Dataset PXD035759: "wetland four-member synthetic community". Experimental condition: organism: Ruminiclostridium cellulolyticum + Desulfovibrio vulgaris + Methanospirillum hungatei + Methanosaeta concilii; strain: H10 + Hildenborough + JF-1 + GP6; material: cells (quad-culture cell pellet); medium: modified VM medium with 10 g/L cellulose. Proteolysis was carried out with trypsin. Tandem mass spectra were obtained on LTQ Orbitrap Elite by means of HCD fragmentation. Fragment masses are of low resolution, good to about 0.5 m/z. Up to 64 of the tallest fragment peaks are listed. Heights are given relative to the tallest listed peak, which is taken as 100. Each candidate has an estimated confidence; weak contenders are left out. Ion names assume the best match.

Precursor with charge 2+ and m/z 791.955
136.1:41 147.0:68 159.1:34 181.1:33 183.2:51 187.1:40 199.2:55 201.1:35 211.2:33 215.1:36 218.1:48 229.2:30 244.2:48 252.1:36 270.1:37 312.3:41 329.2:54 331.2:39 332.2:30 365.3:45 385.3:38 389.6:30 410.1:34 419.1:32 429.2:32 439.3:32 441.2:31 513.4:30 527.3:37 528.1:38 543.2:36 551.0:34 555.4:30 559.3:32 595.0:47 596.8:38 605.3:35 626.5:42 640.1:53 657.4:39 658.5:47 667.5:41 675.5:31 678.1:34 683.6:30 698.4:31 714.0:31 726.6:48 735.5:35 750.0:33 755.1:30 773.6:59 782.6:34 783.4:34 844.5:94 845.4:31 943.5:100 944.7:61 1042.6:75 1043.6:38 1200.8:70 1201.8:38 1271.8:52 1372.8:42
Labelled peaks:
m/z 147.0: y(1)
m/z 218.1: y(2)
m/z 331.2: y(3)
m/z 559.3: y(5)
m/z 658.5: y(6)
m/z 773.6: y(7)
m/z 844.5: y(8)
m/z 943.5: y(9)
m/z 1042.6: y(10)
m/z 1200.8: y(12)
m/z 1271.8: y(13)
m/z 1372.8: y(14)
m/z 735.5: y(15) 2+
m/z 211.2: b(2)
m/z 312.3: b(3)
m/z 365.3: b(4)-H2O
m/z 183.2: a(2)
m/z 783.4: p-H2O 2+
m/z 845.4: y(8) iso1
m/z 944.7: y(9) iso1
m/z 1043.6: y(10) iso1
m/z 1201.8: y(12) iso1
Match: LPTASAVVADVIDIAK
Match probability: 99%
Modifications: none | Formula: C71H123N17O23 | Share of listed intensity explained: 42% | Backbone bonds with an ion: 13 of 15 | Protein: Homoserine dehydrogenase (Ccel_1452, B8I1Y0) | Residues: 299-314 | Taxon: Ruminiclostridium cellulolyticum | Measured neutral mass: 1581.895 Da